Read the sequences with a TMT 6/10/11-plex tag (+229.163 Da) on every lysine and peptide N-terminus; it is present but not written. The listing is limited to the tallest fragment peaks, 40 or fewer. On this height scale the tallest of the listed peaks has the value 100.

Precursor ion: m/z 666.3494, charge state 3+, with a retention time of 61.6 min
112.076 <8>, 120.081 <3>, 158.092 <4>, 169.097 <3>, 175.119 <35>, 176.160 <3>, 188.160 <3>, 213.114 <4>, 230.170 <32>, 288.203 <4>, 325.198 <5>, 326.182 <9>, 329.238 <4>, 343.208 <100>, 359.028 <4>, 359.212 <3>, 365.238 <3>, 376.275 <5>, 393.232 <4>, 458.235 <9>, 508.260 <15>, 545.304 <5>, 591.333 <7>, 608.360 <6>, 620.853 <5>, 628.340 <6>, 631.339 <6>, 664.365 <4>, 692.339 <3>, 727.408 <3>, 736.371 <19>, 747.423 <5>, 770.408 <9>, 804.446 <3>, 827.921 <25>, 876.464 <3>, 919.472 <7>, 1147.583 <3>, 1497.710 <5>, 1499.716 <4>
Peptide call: YDLDFKSPDDPAR
Match confidence: firm, 99%
Lower-ranked matches: none close
Chemical formula: C84[13C]8H139N19[15N]2O28 | Theoretical neutral mass: 1996.0308 Da | Precursor mass error: -2.2 ppm | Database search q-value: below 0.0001 | Residues the ladder does not order: L3-D4, F5-K6, P8-D9, P11-A12
Annotated peaks:
175.119 y1
343.208 y3
458.235 y4
631.339 y9(2+)
393.232 b1
508.260 b2
736.371 b4
620.853 b6(2+)
664.365 b7(2+)
770.408 b9(2+)
827.921 b10(2+)
158.092 y1-NH3
325.198 y3-H2O
326.182 y3-NH3
365.238 a1
169.097 internal PA
120.081 imm(F)
230.170 whole tag

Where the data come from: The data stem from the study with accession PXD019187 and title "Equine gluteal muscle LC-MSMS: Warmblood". Species sampled: Equus caballus. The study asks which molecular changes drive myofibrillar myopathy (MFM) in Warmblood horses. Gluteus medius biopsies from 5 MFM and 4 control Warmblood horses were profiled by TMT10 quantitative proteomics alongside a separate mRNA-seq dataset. The proteins underwent trypsin digestion. Spectra were acquired on Q Exactive HF.